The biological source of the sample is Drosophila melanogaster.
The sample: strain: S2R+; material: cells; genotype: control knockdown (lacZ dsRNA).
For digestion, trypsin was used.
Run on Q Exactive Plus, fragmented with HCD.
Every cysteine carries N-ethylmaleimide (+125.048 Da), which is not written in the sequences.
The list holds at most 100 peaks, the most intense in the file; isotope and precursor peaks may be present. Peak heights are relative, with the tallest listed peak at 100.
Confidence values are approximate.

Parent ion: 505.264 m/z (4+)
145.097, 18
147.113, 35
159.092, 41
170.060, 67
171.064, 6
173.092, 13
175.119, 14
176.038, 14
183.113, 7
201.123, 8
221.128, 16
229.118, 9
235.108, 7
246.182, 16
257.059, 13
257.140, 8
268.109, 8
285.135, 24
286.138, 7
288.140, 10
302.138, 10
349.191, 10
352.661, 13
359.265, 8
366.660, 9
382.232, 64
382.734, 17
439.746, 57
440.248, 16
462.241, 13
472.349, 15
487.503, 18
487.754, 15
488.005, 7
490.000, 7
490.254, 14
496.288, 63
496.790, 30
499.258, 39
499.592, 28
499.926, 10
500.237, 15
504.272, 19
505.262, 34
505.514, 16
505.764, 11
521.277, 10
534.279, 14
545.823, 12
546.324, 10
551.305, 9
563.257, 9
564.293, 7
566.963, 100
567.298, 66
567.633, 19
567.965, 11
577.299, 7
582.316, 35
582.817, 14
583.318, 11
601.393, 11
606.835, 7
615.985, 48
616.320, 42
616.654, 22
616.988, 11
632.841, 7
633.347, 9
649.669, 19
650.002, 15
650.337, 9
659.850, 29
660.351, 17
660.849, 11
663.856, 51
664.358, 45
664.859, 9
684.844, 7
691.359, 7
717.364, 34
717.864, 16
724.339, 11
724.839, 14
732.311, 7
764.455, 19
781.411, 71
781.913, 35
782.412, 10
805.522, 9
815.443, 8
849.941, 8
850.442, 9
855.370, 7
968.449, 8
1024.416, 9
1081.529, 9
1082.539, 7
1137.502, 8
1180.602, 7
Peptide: ATFHKDCVIDLVGYRR
Assignment confidence: very high
PTMs: only the fixed ones | Cleavages seen: 12 of 15 | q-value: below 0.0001 | Taxon: Drosophila melanogaster
What each peak is: 175.119: y1, 551.305: y4, 382.232: y6^2, 439.746: y7^2, 496.288: y8^2, 545.823: y9^2, 659.850: y10^2, 717.364: y11^2, 781.411: y12^2, 521.277: y12^3, 849.941: y13^2, 566.963: y13^3, 615.985: y14^3, 462.241: y14^4, 649.669: y15^3, 487.503: y15^4, 173.092: b2, 534.279: y4-17, 633.347: y5-17, 145.097: a2, 505.262: p^4, 201.123: internal ID-28, 229.118: internal ID, 257.140: internal FH-28, 285.135: internal FH, 286.138: internal FH isotope, 382.734: y6^2 isotope, 440.248: y7^2 isotope, 487.754: y15^4 isotope, 488.005: y15^4 2nd isotope, 496.790: y8^2 isotope, 505.514: p^4 isotope, 505.764: p^4 2nd isotope, 546.324: y9^2 isotope, 567.298: y13^3 isotope, 567.633: y13^3 2nd isotope, 567.965: y13^3 3rd isotope, 616.320: y14^3 isotope, 616.654: y14^3 2nd isotope, 616.988: y14^3 3rd isotope, 650.002: y15^3 isotope, 650.337: y15^3 2nd isotope, 660.351: y10^2 isotope, 660.849: y10^2 2nd isotope, 717.864: y11^2 isotope, 781.913: y12^2 isotope, 782.412: y12^2 2nd isotope, 850.442: y13^2 isotope